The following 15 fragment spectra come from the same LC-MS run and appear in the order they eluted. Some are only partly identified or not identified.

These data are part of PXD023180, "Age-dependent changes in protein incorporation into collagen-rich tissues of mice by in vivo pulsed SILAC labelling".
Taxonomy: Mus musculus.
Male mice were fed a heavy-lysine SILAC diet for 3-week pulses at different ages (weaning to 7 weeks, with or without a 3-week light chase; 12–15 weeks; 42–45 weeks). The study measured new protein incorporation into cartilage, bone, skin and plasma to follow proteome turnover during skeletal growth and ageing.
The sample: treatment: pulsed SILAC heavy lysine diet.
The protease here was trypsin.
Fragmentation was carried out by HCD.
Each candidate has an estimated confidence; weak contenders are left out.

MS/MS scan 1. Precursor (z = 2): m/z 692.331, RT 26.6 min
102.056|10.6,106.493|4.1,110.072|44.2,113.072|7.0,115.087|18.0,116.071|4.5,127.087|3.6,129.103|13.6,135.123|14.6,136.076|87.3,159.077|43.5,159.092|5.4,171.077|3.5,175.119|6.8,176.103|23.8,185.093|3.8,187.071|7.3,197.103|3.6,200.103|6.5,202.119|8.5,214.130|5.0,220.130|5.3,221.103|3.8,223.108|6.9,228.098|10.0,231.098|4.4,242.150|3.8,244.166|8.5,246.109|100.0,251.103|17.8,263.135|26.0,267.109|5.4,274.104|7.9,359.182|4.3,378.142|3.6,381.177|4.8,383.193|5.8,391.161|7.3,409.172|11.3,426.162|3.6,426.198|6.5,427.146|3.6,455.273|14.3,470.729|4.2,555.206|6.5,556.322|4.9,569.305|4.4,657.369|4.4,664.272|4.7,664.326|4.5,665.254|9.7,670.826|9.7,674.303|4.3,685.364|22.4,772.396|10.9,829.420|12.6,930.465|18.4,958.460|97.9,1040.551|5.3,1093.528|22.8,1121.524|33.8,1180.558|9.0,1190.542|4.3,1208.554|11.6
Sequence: GRLQTESGEYSR[Deamidated]
Match confidence: very likely
Alternative assignments: -
Share of listed intensity explained: 71%
Fragment matches: y2-NH3 246.109; b9 958.460; imm Y 136.076; y1-NH3 159.077; b10 1121.524; y2 263.135; y1 176.103; a10 1093.528; b6 685.364; a9 930.465; int(YS) 251.103; b4 455.273; b8 829.420; b11 1208.554; y3-NH3 409.172; b7 772.396; imm E 102.056; a11 1180.558; int(ESG) 274.104; int(GE) 187.071; int(YS-CO) 223.108; y3 426.198; b2 214.130; b5 556.322; a6 657.369; int(TE) 231.098; b11-H2O 1190.542; b9-H2O++ 470.729; int(LQ) 242.150; b2-NH3 197.103

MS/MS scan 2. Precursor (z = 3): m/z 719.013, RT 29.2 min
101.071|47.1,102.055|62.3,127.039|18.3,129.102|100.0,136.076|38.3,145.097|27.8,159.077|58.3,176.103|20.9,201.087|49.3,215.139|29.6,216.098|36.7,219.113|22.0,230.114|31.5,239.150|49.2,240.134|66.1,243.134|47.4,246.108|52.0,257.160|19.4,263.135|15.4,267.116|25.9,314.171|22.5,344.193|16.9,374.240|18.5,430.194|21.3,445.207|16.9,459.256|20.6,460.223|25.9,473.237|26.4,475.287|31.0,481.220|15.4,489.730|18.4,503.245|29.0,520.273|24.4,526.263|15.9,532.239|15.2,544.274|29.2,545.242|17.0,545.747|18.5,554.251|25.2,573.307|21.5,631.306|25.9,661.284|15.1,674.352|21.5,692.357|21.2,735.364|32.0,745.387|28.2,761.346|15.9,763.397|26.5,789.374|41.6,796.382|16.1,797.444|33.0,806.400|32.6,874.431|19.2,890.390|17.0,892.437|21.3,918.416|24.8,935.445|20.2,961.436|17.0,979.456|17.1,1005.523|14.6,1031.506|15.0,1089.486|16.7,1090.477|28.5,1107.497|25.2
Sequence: QKYEETQAELEASQKESR[Deamidated]
Match confidence: very likely
Alternative assignments: -
Share of listed intensity explained: 68%
Fragment matches: b2-NH3 240.134; imm E 102.055; y1-NH3 159.077; y2-NH3 246.108; int(AE) 201.087; b2-H2O 239.150; int(EL) 243.134; a1 101.071; y7-NH3 789.374; imm Y 136.076; int(SQ) 216.098; y7 806.400; y6 735.364; int(TQ) 230.114; int(EL-CO) 215.139; y4-NH3 503.245; b9-NH3 1090.477; int(SQKE) 473.237; y5-NH3 631.306; b9++ 554.251; b9 1107.497; y8-NH3 918.416; y4 520.273; int(AEL) 314.171; int(ETQA) 430.194; y1 176.103; y8 935.445; b2 257.160; b9-H2O++ M+1 545.747; b8++ 489.730; b8-NH3 961.436; b9-H2O++ 545.242; b7-NH3 890.390; int(SQK) 344.193; b7-H2O++ 445.207; b9-H2O 1089.486; b6-H2O 761.346; y2 263.135; b8-NH3++ 481.220; b4-NH3 532.239; b5-NH3 661.284; y9-NH3 1031.506

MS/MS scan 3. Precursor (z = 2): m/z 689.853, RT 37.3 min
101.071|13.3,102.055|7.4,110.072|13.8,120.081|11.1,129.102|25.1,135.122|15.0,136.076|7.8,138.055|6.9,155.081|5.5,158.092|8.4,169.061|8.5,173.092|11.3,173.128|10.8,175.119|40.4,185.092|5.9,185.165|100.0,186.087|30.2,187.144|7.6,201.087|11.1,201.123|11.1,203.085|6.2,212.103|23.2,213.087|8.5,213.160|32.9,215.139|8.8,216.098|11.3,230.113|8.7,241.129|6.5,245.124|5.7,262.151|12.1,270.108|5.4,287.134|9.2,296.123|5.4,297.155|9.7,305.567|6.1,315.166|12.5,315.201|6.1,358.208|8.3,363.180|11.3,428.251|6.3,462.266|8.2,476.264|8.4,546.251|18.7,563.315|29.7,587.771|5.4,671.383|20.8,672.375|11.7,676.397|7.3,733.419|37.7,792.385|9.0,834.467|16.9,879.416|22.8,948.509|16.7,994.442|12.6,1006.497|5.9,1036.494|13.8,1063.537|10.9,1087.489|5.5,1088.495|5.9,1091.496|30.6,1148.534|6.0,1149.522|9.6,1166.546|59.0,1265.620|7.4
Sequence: IVCDNTGITTVSR
Match confidence: near certain
Alternative assignments: -
Share of listed intensity explained: 51%
Fragment matches: a2 185.165; y11 1166.546; y1 175.119; y7 733.419; b2 213.160; y5 563.315; y8 834.467; y9 948.509; y2 262.151; int(NT) 216.098; int(TV) 201.123; y10 1063.537; int(TV-CO) 173.128; y11-NH3 1149.522; int(IT) 215.139; y1-NH3 158.092; y7-H2O++ 358.208; y4 462.266; int(IT-CO) 187.144; y12 1265.620; y6 676.397; int(VC) 203.085; y11-H2O 1148.534; y2-NH3 245.124

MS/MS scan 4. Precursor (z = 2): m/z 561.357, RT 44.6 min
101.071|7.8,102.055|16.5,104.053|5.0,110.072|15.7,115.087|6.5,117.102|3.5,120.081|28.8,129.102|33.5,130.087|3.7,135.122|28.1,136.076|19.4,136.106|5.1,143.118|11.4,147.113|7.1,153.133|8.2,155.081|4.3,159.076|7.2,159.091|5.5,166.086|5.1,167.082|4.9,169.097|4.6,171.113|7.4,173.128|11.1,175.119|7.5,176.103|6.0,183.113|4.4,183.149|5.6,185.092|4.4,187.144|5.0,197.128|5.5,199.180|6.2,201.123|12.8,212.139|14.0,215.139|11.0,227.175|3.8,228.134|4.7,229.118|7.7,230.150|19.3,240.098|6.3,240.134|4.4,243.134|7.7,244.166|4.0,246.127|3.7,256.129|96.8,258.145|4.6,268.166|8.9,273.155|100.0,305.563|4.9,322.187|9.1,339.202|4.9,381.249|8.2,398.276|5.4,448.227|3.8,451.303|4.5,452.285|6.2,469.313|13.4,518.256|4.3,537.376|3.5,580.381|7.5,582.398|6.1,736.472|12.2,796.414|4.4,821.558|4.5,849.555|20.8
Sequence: VGLKAPGIIPR[Deamidated]
Match confidence: very likely
Alternative assignments: -
Share of listed intensity explained: 51%
Fragment matches: y2 273.155; y2-NH3 256.129; a2 129.102; b9 849.555; b5 469.313; b8 736.472; int(GL-CO) 143.118; int(PGI) 268.166; b4-NH3 381.249; int(GL) 171.113; y1-NH3 159.076; b5-NH3 452.285; int(II-CO) 199.180; y1 176.103; b4 398.276; int(APGI) 339.202; int(AP) 169.097; b5-H2O 451.303; a9 821.558; int(PG) 155.081; int(II) 227.175

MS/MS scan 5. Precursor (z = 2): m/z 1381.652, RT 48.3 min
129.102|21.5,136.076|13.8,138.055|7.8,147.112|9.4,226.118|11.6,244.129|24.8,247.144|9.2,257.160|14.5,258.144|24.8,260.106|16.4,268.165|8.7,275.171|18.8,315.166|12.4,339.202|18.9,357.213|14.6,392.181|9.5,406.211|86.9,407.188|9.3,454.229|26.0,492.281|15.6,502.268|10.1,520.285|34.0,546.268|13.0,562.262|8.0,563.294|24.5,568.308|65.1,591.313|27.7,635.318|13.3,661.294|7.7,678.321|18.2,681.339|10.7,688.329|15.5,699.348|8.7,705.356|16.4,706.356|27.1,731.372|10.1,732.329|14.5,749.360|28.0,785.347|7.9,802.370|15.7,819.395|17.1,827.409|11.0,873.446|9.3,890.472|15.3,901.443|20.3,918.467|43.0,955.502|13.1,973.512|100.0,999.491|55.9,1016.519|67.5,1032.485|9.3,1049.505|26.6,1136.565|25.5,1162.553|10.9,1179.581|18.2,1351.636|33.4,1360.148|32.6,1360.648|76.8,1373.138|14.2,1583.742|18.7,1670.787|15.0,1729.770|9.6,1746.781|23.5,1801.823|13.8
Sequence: KDLYANNVMSGGTTMYPGIADR[Deamidated]MQK
Match confidence: very likely
Alternative assignments: -
Share of listed intensity explained: 61%
Fragment matches: y3 406.211; y9 1016.519; y9-NH3 999.491; b8 918.467; b13 1351.636; y6 749.360; b5 591.313; b9 1049.505; int(PGIAD) 454.229; y2-NH3 258.144; b2 244.129; y4 563.294; b16 1746.781; y1-H2O 129.102; b8-NH3 901.443; b3-H2O 339.202; y2 275.171; y10 1179.581; y5 678.321; b7 819.395; int(MQ) 260.106; b6 705.356; b7-NH3 802.370; b6-NH3 688.329; a8 890.472; b3 357.213; y2-H2O 257.160; y6-NH3 732.329; parent-NH3++ 1373.138; imm Y 136.076; y4-NH3 546.268; b2-H2O 226.118; y10-NH3 1162.553; b4-H2O 502.268; int(DLY) 392.181; y1 147.112; b9-NH3 1032.485; int(PGI) 268.165; y5-NH3 661.294

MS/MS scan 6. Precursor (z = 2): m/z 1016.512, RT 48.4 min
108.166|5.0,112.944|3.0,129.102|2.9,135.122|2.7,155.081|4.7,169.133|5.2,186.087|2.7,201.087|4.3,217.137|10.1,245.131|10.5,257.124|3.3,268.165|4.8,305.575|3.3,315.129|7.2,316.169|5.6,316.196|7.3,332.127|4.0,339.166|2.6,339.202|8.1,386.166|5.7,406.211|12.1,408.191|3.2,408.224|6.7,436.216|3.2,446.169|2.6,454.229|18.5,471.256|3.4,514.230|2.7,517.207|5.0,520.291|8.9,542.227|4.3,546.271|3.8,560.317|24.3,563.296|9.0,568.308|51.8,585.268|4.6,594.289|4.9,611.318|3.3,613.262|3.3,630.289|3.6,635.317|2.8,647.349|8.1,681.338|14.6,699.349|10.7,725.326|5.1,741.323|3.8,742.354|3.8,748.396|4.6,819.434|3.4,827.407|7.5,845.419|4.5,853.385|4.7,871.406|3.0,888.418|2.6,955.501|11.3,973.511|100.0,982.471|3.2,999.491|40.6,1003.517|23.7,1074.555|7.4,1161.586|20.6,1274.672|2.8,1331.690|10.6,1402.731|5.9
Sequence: IMAENAAGISAPSATSPFYK[Label:13C(6)]
Match confidence: near certain
Alternative assignments: -
Share of listed intensity explained: 32%
Fragment matches: y4 560.317; y9 1003.517; y11 1161.586; y13 1331.690; b2 245.131; a2 217.137; y5 647.349; y10 1074.555; y2 316.196; int(AEN) 315.129; y14 1402.731; int(AENA) 386.166; b3 316.169; y6 748.396; b5-NH3 542.227; int(MAE) 332.127; b8-NH3 741.323; b6 630.289; y7 819.434; int(NAA) 257.124; b6-NH3 613.262; int(PFY) 408.191; y12 1274.672; y1-H2O 135.122; int(MAEN) 446.169

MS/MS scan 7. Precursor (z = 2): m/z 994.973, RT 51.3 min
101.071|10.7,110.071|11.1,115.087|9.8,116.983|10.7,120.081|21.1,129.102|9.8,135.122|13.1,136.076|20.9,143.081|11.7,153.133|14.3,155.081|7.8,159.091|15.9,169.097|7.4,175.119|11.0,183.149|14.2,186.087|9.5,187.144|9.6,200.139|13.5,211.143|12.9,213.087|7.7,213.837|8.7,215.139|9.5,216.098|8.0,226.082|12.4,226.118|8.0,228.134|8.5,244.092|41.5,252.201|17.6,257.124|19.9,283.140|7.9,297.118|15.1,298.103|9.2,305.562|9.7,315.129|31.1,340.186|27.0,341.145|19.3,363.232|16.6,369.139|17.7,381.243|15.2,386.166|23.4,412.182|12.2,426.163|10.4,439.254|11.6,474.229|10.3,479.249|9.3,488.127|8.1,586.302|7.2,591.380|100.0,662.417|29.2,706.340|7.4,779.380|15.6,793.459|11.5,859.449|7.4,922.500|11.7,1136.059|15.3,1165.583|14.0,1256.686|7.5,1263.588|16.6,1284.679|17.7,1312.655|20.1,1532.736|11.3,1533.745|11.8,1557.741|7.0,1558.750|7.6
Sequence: AANEAGYFNEEMAPIEVK[Label:13C(6)]
Match confidence: near certain
Alternative assignments: -
Share of listed intensity explained: 63%
Fragment matches: y5 591.380; int(NE) 244.092; int(ANE) 315.129; y6 662.417; int(PIE) 340.186; b4 386.166; imm F 120.081; imm Y 136.076; y11 1312.655; b3 257.124; b4-NH3 369.139; y2 252.201; y3-H2O 363.232; y3 381.243; int(ANE-H2O) 297.118; y1 153.133; int(PI-CO) 183.149; y10 1165.583; y1-H2O 135.122; int(PI) 211.143; int(NE-H2O) 226.082; y13 M+1 1533.745; y8 922.500; b2 143.081; int(PIEV) 439.254; y7 793.459; y13 1532.736; a2 115.087; int(AN) 186.087; int(NE-CO) 216.098; int(AP) 169.097

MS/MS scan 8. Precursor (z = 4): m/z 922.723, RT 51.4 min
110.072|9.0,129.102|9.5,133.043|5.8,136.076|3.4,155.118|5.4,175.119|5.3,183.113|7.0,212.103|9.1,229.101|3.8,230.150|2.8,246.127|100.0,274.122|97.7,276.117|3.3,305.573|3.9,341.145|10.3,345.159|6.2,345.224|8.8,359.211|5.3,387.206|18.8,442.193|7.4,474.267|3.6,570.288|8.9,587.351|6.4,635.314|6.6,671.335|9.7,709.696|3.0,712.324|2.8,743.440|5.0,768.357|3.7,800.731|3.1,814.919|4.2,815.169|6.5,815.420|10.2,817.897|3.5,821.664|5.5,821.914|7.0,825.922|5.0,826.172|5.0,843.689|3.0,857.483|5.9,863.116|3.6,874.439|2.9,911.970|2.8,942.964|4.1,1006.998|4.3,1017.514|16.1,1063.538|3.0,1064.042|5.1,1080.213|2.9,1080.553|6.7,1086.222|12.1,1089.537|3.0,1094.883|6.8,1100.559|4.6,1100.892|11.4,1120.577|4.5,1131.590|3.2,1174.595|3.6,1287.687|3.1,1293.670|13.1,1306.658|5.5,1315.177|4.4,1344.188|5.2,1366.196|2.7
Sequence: C[Carbamidomethyl]IIPNETKTPGAMEHELVLHQLRC[Carbamidomethyl]N[Deamidated]GVLEGIR at M+2
Match confidence: toss-up
Alternative assignments: C[Carbamidomethyl]IIPNETKTPGAMEHELVLHQ[Deamidated]LRC[Carbamidomethyl]NGVLEGIR at M+2 (long shot); C[Carbamidomethyl]IIPN[Deamidated]ETKTPGAMEHELVLHQLRC[Carbamidomethyl]NGVLEGIR at M+2 (long shot)
Fragment matches, taking the likeliest candidate: a2 246.127; b2 274.122; b3 387.206; y29+++ M+1 1100.892; int(PNE) 341.145; int(PNETKT) 671.335; int(PN) 212.103; imm H 110.072; int(PNETK) 570.288; y3 345.224; int(PNET) 442.193; y5 587.351; a1 133.043; y23-NH3++ 1306.658; y1 175.119; a3 359.211; y7 743.440; y29+++ 1100.559; y23++ 1315.177; y4 474.267; y10 1174.595; y11 1287.687; int(TK) 230.150

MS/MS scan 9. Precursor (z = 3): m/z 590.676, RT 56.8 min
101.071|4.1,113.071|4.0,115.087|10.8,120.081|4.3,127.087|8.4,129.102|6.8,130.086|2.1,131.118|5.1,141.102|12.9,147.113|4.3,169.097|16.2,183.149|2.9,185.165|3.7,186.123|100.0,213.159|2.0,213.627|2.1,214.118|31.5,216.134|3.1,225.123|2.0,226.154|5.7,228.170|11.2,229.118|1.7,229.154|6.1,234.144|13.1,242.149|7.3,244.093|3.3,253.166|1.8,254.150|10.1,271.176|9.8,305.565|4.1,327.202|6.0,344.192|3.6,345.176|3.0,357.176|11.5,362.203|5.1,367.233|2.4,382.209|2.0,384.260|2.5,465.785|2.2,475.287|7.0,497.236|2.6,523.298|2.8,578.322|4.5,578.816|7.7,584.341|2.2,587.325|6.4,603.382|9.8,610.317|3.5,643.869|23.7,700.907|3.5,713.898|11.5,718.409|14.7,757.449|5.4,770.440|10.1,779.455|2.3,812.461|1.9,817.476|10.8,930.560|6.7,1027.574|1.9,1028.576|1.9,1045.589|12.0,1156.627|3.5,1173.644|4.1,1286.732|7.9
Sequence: NVLR[Deamidated]LQDLVDKLQSK
Match confidence: very likely
Alternative assignments: -
Share of listed intensity explained: 74%
Fragment matches: a2 186.123; b2 214.118; y11++ 643.869; y6 718.409; y2 234.144; y9 1045.589; int(LQD) 357.176; y12-NH3++ 713.898; y7 817.476; y13-NH3++ 770.440; y5 603.382; int(LR[Deamidated]) 271.176; y11 1286.732; y10-NH3++ 578.816; int(LQ) 242.149; y4 475.287; y1-H2O 129.102; y8 930.560; y10++ 587.325; b3 327.202; y3 362.203; y10-H2O++ 578.322; y1 147.113; y10 1173.644; imm Q 101.071; int(VL-CO) 185.165; y3-H2O 344.192; y10-NH3 1156.627; int(QD) 244.093; y2-H2O 216.134; y3-NH3 345.176; y9++ 523.298; int(LR[Deamidated]L) 384.260; y8++ 465.785; y1-NH3 130.086; int(VL) 213.159; b14++ 812.461; y9-H2O M+1 1028.576; y9-H2O 1027.574; int(DL) 229.118

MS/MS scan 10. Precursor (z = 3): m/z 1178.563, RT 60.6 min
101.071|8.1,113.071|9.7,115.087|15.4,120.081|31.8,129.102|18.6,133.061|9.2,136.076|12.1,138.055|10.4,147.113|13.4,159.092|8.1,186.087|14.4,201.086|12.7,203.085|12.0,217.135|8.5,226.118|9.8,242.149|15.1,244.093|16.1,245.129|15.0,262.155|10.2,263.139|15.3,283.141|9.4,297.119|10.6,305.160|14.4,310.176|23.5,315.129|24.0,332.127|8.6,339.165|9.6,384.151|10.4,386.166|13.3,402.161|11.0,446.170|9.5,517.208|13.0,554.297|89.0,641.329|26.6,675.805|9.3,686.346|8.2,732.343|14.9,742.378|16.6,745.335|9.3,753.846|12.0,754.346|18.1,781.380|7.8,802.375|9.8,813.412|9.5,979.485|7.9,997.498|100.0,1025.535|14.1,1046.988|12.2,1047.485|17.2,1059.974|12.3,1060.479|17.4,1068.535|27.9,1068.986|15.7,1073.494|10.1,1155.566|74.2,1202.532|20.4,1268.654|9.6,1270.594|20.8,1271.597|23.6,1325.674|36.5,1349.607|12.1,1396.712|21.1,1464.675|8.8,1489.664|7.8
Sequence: VSGLTEGHEYEFRIMAEN[Deamidated]AAGISAPSATSPFYK at M+2
Match confidence: likely
Alternative assignments: VSGLTEGHEYEFRIMAENAAGISAPSATSPFYK at M+3 (long shot)
The extra dalton could be deamidation or an isotope peak.
Fragment matches, taking the likeliest candidate: y9 997.498; y4 554.297; y11 1155.566; y13 1325.674; imm F 120.081; y10 1068.535; y5 641.329; int(N[Deamidated]AAG) 315.129; y2 310.176; y14 1396.712; b11 1202.532; y1-H2O 129.102; b19-NH3++ M+1 1060.479; y6 742.378; int(AGI) 242.149; int(PF) 245.129; y1 147.113; int(AE) 201.086; b19-NH3++ 1059.974; b12 1349.607; imm Y 136.076; int(MA) 203.085; b10 1073.494; b3-H2O 226.118; y12 1268.654; y7 813.412; y27-NH3++ 1464.675; int(MAE) 332.127; int(PF-CO) 217.135; y9-H2O 979.485; b8 781.380

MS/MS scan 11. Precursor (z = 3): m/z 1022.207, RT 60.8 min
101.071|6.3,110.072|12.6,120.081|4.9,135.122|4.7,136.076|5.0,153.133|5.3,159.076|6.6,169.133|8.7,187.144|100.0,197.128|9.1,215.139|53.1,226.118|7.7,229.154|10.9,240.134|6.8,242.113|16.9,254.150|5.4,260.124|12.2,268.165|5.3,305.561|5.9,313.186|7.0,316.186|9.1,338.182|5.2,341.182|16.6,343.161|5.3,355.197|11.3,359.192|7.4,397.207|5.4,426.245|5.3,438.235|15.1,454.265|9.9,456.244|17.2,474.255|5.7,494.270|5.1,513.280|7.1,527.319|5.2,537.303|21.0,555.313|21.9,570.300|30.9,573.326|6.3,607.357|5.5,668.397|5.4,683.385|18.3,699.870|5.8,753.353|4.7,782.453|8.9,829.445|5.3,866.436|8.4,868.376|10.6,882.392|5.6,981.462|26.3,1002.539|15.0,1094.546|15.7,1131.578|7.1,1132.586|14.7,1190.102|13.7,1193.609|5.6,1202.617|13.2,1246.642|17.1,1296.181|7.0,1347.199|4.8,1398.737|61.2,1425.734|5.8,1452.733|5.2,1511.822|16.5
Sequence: TLTGTVIDSGDGVTHVIPVAEGYVIGSC[Carbamidomethyl]IK[Label:13C(6)]
Match confidence: near certain
Alternative assignments: -
Share of listed intensity explained: 71%
Fragment matches: a2 187.144; y13 1398.737; b2 215.139; y5 570.300; b6-H2O 555.313; y6 683.385; b5-H2O 456.244; y24++ 1246.642; int(TGT-H2O) 242.113; y14 1511.822; y9 1002.539; y22++ 1132.586; y23++ 1190.102; y11 1202.617; imm H 110.072; int(TGT) 260.124; b4-H2O 355.197; b2-H2O 197.128; b3 316.186; y7 782.453; int(TGTV) 359.192; y4 513.280; y10 1131.578; y25++ 1296.181; int(TG) 159.076; b6 573.326; y13++ 699.870; y28++ 1425.734; b5 474.255; b7-H2O 668.397; int(PVAE) 397.207; y1 153.133; y3 426.245; int(PVA) 268.165; int(VTH) 338.182; imm Y 136.076; y1-H2O 135.122

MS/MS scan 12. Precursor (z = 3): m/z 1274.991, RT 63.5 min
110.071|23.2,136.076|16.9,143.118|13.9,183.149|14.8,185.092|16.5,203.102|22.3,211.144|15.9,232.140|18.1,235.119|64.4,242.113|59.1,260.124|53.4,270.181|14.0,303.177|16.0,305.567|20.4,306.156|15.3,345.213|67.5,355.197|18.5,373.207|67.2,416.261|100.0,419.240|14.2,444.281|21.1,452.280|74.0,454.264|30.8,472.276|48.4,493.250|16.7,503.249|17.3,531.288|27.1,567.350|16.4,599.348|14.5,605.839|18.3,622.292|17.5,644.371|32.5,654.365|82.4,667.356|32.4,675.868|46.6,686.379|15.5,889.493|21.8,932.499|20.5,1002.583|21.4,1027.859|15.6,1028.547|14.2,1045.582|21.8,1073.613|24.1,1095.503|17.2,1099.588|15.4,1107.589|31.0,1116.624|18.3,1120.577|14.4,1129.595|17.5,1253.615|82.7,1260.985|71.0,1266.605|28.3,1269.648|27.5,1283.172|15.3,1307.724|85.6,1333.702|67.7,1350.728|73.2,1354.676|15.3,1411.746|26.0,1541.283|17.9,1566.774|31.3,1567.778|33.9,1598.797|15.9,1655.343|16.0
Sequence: TTGIVLDSGDGVTHNVPIYEGYALPHAIMR[Deamidated]LDLAGR
Match confidence: toss-up
Alternative assignments: -
Fragment matches: y4 416.261; y12 1350.728; y12-NH3 1333.702; a4 345.213; b4 373.207; int(PH) 235.119; b3-H2O 242.113; b3 260.124; b5 472.276; y12++ 675.868; b16 M+1 1567.778; y6 644.371; y12-NH3++ 667.356; b16 1566.774; b5-H2O 454.264; y5 531.288; imm H 110.071; b2 203.102; y9 1045.582; a5 444.281; y8 932.499; b4-H2O 355.197; y10 1116.624; y2 232.140; int(PIYE) 503.249; imm Y 136.076; b2-H2O 185.092; b6-H2O 567.350; y3 303.177; int(PI) 211.144; y10-NH3 1099.588; int(PHA) 306.156; int(PI-CO) 183.149; y20-NH3++ 1120.577; int(ALPH) 419.240; y9-NH3 1028.547; int(GIV) 270.181

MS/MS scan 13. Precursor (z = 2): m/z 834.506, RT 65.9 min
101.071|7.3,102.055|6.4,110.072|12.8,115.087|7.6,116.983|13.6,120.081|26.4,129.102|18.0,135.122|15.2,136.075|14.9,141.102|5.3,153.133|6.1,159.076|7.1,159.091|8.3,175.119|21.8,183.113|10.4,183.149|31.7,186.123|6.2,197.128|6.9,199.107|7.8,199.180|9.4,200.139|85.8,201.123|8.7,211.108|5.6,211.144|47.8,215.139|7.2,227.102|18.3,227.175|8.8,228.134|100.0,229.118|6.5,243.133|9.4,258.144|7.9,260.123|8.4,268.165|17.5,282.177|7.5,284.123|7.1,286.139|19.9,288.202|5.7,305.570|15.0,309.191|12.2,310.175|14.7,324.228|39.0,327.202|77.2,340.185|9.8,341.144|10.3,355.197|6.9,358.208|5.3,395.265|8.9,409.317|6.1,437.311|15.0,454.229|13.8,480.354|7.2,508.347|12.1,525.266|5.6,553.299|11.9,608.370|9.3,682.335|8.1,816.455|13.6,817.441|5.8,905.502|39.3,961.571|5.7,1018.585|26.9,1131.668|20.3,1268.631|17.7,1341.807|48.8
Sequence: NLVPLLLAPENLVEK[Label:13C(6)]
Match confidence: near certain
Alternative assignments: -
Share of listed intensity explained: 70%
Fragment matches: b2 228.134; a2 200.139; b3 327.202; y12 1341.807; int(PL) 211.144; y8 905.502; int(PLL) 324.228; int(PL-CO) 183.149; y9 1018.585; y10 1131.668; int(PE) 227.102; y1-H2O 135.122; int(PLLL) 437.311; b3-NH3 310.175; int(PENL) 454.229; y7-H2O 816.455; b3-H2O 309.191; int(PLLLA) 508.347; int(PENLV) 553.299; int(PEN) 341.144; int(LL-CO) 199.180; y5 608.370; int(LLAP) 395.265; int(LL) 227.175; int(VE-CO) 201.123; int(PENLVE) 682.335; int(PE-CO) 199.107; y2 282.177; int(VP) 197.128; int(VE) 229.118; imm E 102.055; y1 153.133; y7-NH3 817.441; b2-NH3 211.108

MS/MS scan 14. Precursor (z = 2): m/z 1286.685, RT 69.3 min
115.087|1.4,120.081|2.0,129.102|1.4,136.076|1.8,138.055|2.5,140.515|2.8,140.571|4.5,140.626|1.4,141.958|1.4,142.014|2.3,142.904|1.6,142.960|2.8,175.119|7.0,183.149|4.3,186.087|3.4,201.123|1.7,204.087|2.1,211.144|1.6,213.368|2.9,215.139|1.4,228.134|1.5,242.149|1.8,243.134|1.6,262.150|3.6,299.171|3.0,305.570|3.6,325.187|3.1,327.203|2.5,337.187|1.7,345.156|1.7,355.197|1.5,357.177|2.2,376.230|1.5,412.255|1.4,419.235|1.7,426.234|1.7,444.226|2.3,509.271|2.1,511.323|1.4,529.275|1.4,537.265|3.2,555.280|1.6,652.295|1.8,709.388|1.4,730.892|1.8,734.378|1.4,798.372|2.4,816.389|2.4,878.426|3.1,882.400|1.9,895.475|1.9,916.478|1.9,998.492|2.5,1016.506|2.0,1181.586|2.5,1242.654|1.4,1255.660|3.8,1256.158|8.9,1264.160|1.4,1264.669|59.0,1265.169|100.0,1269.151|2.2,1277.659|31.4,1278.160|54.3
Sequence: ANLLQAEIEELRATLEQTERSR at M+2
Match confidence: toss-up
Alternative assignments: ANLLQAEIEELRATLEQ[Deamidated]TERSR at M+1 (long shot)
The extra dalton could be deamidation or an isotope peak.
Fragment matches, taking the likeliest candidate: y1 175.119; y2 262.150; b2 186.087; b3 299.171; b4 412.255

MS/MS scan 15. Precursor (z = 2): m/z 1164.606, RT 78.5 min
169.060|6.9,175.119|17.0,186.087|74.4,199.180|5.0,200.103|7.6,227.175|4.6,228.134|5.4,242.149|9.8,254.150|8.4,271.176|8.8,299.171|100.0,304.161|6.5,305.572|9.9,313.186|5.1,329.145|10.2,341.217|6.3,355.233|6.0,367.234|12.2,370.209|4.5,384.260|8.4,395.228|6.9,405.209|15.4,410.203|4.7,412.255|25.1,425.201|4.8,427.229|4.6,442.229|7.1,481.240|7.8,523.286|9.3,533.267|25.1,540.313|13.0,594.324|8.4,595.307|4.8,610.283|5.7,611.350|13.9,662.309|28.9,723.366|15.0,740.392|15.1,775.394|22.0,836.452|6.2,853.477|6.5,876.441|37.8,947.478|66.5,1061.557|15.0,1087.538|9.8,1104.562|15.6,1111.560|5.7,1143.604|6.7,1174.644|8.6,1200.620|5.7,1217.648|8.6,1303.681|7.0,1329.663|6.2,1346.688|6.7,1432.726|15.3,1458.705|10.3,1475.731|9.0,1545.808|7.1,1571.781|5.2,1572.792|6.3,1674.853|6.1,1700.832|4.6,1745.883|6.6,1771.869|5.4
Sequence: ANLLQAEIEELR[Deamidated]ATLEQTER
Match confidence: very likely
Alternative assignments: -
Share of listed intensity explained: 83%
Fragment matches: b3 299.171; b2 186.087; y8 947.478; y7 876.441; y5 662.309; b4 412.255; y4 533.267; y6 775.394; y1 175.119; y9 1104.562; y3 405.209; b7 740.392; b7-NH3 723.366; b6 611.350; b5 540.313; y12-NH3 1458.705; int(QAE) 329.145; y9-NH3 1087.538; int(LQ) 242.149; b5-NH3 523.286; y12 1475.731; a3 271.176; y10 1217.648; b6-NH3 594.324; a4 384.260; int(QA) 200.103; int(LQAE) 442.229; b4-NH3 395.228; b2-NH3 169.060; y11 1346.688; b8 853.477; y2 304.161; int(NLL) 341.217; y13-NH3 M+1 1572.792; y11-NH3 1329.663; b8-NH3 836.452; int(LLQ) 355.233; b10 1111.560; y10-NH3 1200.620; y15-NH3 1771.869; int(NL) 228.134; y13-NH3 1571.781; int(LQA) 313.186; int(LL-CO) 199.180; y14-NH3 1700.832; int(LL) 227.175